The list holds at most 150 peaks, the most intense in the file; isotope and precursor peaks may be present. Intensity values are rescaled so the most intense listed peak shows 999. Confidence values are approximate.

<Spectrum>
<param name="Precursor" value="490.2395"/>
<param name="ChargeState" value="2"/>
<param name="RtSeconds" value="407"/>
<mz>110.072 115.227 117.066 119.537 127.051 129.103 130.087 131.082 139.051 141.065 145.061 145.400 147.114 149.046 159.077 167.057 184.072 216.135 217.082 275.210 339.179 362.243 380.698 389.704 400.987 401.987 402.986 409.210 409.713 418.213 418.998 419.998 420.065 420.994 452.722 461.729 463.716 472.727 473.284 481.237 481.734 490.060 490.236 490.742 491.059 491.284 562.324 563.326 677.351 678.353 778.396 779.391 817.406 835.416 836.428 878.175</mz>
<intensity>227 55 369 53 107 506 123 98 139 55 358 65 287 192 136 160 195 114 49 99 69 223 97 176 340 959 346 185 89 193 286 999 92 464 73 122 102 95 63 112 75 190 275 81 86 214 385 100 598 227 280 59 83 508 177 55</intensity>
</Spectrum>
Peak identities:
y(1)+ +K 147.114
y(2)+ +K 275.210
y(3)+ +S 362.243
y(5)+ +AE 562.324
y(6)+ +D 677.351
y(6)++ 339.179
y(7)+ +T 778.396
y(7)++ 389.704
y(8)+ +G 835.416
y(8)++ 418.213
y(9)++ +S 461.729
b(2)+ +GS 145.061
y(1)-H2O+ 129.103
y(1)-NH3+ 130.087
y(7)-H2O++ 380.698
y(8)-H2O+ 817.406
y(8)-H2O++ 409.210
y(9)-H2O++ 452.722
b(2)-H2O+ 127.051
b(3)-H2O+ 184.072
a(2)+ 117.066
precursor-H2O++ 481.237
int GT-CO 131.082
int GT-H2O 141.065
int GT 159.077
int SK 216.135
int TD 217.082
y(8)-H2O++ 13C 409.713
precursor-H2O++ 13C 481.734
y(5)+ 13C 563.326
y(6)+ 13C 678.353
Matches:
#1 GSGTDAESKK 99%
Modified residues: none | Chemical formula: C38H66N12O18 | Calculated monoisotopic mass: 978.4618 Da | Error: +2.7 ppm | Bonds covered: 8 of 9 | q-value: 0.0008 | Organism: Saccharomyces cerevisiae | Observed mass: 978.464 Da | Residues whose order the peaks leave open: A6-E7

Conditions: This sample is of Saccharomyces cerevisiae origin. Sample details: material: mitochondria; genotype: wild type; method: Orbitrap Exploris 480, DDA positive mode. The peptides result from digestion with trypsin. Fragmentation used: HCD.